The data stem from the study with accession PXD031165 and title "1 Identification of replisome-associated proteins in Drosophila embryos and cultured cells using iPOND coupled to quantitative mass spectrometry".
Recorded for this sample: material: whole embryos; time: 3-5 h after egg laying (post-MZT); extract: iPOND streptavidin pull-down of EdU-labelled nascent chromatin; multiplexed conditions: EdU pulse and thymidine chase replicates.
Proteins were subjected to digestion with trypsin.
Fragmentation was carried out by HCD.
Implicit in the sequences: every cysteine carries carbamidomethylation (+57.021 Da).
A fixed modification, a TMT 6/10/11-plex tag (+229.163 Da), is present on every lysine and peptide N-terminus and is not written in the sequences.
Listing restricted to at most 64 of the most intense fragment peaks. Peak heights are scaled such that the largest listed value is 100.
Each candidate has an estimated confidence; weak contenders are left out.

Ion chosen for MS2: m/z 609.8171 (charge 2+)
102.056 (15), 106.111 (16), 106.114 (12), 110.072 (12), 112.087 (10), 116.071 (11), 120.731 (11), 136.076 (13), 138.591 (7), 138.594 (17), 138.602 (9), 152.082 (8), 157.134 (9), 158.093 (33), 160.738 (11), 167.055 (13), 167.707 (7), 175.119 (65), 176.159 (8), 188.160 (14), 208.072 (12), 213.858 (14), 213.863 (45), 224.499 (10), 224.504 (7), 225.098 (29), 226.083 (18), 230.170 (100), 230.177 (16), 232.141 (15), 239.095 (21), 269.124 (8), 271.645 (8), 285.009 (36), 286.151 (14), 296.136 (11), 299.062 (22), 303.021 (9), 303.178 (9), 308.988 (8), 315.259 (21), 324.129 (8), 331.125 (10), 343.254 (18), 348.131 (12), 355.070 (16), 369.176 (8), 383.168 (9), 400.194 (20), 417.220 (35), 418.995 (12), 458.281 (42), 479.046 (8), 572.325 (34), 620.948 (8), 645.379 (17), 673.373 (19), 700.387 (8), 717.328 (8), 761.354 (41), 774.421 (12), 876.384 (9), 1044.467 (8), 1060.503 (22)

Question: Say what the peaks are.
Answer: y1 +R (175.119) | y2 +Q (303.178) | y3 +N (417.220) | y6 +NTE (761.354) | y7 +D (876.384) | b1 +I (343.254) | b2 +D (458.281) | b3 +N (572.325) | b4 +T (673.373) | y1-NH3 (158.093) | y2-NH3 (286.151) | y3-NH3 (400.194) | a1 (315.259) | a4 (645.379) | internal DNT (331.125) | imm E (102.056) | imm R-NH3 (112.087) | cleaved tag (230.170)

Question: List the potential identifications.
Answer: IDNTENQR (confidence 0.99)